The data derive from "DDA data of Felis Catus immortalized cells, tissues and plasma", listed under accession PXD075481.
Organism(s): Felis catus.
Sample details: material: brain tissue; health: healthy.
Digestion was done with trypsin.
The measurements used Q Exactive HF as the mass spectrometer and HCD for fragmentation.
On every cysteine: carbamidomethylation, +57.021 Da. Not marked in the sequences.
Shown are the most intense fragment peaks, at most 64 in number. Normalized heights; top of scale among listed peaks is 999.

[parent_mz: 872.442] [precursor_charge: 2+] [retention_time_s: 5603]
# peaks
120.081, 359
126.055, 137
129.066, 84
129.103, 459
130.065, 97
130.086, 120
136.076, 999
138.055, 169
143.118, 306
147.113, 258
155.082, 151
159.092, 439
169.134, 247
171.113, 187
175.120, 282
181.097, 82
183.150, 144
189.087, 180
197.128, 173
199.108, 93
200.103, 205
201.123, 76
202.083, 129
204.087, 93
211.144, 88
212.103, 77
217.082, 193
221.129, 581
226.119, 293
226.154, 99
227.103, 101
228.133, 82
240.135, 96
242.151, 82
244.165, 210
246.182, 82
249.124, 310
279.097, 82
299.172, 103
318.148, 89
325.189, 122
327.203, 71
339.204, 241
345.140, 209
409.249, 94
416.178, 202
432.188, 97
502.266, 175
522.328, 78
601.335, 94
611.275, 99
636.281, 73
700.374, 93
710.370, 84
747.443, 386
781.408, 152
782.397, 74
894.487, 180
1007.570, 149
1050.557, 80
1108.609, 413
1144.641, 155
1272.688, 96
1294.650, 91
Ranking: {"TFSNWPTYPQLYVK": 0.99}
Intensity explained: 47% | Cleavages seen: 7 of 13 | From protein: Thioredoxin domain-containing protein (GLRX3, A0ABI7X5S0) | Taxon: Felis catus | Order not fixed by the main ion series: T1-F2, S3-W5, P6-Y8, P9-Q10
Interpreted peaks:
imm. F	120.08
y1-H2O	129.10
y1-NH3	130.09
imm. Y	136.08
y1	147.11
imm. W	159.09
a2	221.13
y2	246.18
b2	249.12
b3-H2O	318.15
int PQL	339.20
y3	409.25
b4-H2O	432.19
int YPQL	502.27
y4	522.33
int PQLYV	601.34
b5	636.28
int PTYPQL	700.37
y6	747.44
y9	1108.61